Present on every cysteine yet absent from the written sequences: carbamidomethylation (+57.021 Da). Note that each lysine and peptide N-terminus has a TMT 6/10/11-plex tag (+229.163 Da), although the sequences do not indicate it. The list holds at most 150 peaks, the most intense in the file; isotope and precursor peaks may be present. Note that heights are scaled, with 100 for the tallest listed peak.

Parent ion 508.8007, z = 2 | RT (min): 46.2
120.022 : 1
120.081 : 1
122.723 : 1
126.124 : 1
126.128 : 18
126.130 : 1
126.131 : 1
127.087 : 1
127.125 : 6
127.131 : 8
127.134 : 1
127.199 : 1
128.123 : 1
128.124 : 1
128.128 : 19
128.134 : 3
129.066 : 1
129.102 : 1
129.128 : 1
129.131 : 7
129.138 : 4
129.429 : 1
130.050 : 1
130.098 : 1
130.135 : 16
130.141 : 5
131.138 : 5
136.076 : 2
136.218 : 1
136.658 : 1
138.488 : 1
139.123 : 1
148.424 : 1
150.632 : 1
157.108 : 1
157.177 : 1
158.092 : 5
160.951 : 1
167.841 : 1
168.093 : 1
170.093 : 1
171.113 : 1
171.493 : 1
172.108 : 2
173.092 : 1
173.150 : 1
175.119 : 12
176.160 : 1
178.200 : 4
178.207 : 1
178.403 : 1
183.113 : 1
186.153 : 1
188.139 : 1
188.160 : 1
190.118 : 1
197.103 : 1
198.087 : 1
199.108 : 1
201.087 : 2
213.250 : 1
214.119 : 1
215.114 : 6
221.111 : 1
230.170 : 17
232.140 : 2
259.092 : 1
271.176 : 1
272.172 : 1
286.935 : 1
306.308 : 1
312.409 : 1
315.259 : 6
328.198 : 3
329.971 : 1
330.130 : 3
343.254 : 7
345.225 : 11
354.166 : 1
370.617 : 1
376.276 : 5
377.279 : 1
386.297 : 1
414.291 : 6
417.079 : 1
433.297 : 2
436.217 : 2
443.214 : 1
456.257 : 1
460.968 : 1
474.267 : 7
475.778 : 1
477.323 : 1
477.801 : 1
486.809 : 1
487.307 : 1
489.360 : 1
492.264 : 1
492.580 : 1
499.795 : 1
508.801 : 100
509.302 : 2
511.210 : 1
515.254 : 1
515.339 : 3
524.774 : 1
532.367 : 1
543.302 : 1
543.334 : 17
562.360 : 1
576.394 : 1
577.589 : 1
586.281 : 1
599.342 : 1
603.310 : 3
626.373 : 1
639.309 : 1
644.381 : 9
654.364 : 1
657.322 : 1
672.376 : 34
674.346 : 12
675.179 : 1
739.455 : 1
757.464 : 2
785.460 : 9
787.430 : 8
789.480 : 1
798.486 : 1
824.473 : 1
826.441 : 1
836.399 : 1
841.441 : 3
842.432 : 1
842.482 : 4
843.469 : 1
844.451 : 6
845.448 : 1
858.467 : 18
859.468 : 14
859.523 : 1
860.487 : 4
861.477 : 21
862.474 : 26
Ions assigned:
175.119  y1 +R
232.140  y2 +G
345.225  y3 +L
474.267  y4 +E
603.310  y5 +E
674.346  y6 +A
343.254  b1 +L
414.291  b2 +A
543.334  b3 +E
672.376  b4 +E
785.460  b5 +L
842.482  b6 +G
157.108  y1-H2O
158.092  y1-NH3
215.114  y2-NH3
328.198  y3-NH3
456.257  y4-H2O
586.281  y5-NH3
657.322  y6-NH3
654.364  b4-H2O
824.473  b6-H2O
315.259  a1
386.297  a2
515.339  a3
644.381  a4
757.464  a5
499.795  p-H2O 2+
508.801  p 2+
171.113  internal-LG
173.092  internal-AE-CO
201.087  internal-AE
259.092  internal-EE
330.130  internal-AEE
443.214  internal-AEEL
230.170  intact tag
126.124  reporter
126.128  reporter
126.130  reporter
126.131  reporter
127.125  reporter
127.131  reporter
127.134  reporter
128.123  reporter
128.124  reporter
128.128  reporter
128.134  reporter
129.128  reporter
129.131  reporter
129.138  reporter
130.135  reporter
130.141  reporter
131.138  reporter
509.302  p 2+ 13C
Potential peptides: {"LAEELGR": "almost certain"}
Modifications: only the fixed ones; Calculated monoisotopic mass: 1015.5865 Da; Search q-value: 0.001; Measured neutral mass: 1015.587 Da

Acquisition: This sample is of Mus musculus origin. Sample conditions: run type: fraction series; material: liver; genotype: Hlcs floxed; time: 24 h fasted; tmt mix: eGFP-injected control and iCre-injected Hlcs liver knockout; fraction: 20. The proteins underwent trypsin digestion. Precursors were fragmented using HCD; instrument: Orbitrap Fusion Lumos.